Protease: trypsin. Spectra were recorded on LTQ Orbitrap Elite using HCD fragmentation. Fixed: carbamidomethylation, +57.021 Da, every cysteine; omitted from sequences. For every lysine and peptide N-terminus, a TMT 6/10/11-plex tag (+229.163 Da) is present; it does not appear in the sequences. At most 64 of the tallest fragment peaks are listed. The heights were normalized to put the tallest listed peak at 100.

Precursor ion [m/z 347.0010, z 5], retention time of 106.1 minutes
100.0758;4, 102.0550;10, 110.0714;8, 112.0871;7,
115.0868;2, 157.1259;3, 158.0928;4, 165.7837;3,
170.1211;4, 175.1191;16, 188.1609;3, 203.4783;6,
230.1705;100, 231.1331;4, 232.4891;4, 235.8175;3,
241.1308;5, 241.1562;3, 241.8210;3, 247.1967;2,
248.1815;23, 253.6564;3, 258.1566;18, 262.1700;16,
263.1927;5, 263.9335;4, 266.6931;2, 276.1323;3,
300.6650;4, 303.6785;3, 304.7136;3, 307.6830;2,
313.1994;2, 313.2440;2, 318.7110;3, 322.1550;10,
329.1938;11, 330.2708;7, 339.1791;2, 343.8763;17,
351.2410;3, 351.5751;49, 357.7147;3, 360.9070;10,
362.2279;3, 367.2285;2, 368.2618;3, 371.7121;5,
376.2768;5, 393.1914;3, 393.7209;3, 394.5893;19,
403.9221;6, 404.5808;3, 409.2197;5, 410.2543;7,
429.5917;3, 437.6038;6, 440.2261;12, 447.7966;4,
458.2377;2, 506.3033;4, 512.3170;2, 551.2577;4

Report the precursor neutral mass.
Neutral mass = 5 × (m/z − 1.00728) = 1729.969 Da.

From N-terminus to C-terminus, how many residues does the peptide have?
Number of residues: 10.

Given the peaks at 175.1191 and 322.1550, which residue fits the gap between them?
The spacing comes out at 147.0359. That corresponds to methionine (M) with oxidation, residue mass 147.0354.

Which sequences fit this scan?
HRISKEEAM[Oxidation]R
How sure: 0.99

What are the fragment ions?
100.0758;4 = ?, 102.0550;10 = E immonium, 110.0714;8 = H immonium, 112.0871;7 = R-NH3 immonium,
115.0868;2 = ?, 157.1259;3 = ?, 158.0928;4 = y1-NH3, 165.7837;3 = ?,
170.1211;4 = ?, 175.1191;16 = y1, 188.1609;3 = ?, 203.4783;6 = ?,
230.1705;100 = tag ion, 231.1331;4 = ?, 232.4891;4 = ?, 235.8175;3 = ?,
241.1308;5 = ?, 241.1562;3 = ?, 241.8210;3 = b4^3, 247.1967;2 = ?,
248.1815;23 = ?, 253.6564;3 = b2-NH3^2, 258.1566;18 = y2-CH4SO, 262.1700;16 = b2^2,
263.1927;5 = ?, 263.9335;4 = ?, 266.6931;2 = ?, 276.1323;3 = ?,
300.6650;4 = ?, 303.6785;3 = ?, 304.7136;3 = ?, 307.6830;2 = ?,
313.1994;2 = ?, 313.2440;2 = ?, 318.7110;3 = b3^2, 322.1550;10 = y2,
329.1938;11 = y3-CH4SO, 330.2708;7 = ?, 339.1791;2 = ?, 343.8763;17 = ?,
351.2410;3 = ?, 351.5751;49 = ?, 357.7147;3 = ?, 360.9070;10 = b5^3,
362.2279;3 = b4^2, 367.2285;2 = b1, 368.2618;3 = ?, 371.7121;5 = ?,
376.2768;5 = ?, 393.1914;3 = y3, 393.7209;3 = ?, 394.5893;19 = ?,
403.9221;6 = b6^3, 404.5808;3 = ?, 409.2197;5 = ?, 410.2543;7 = ?,
429.5917;3 = ?, 437.6038;6 = ?, 440.2261;12 = ?, 447.7966;4 = ?,
458.2377;2 = y4-CH4SO, 506.3033;4 = b2-NH3, 512.3170;2 = ?, 551.2577;4 = ?

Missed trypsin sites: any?
The missed-cleavage count is 2, with no cut after R2 and K5.

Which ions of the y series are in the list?
y1, y2 and y3.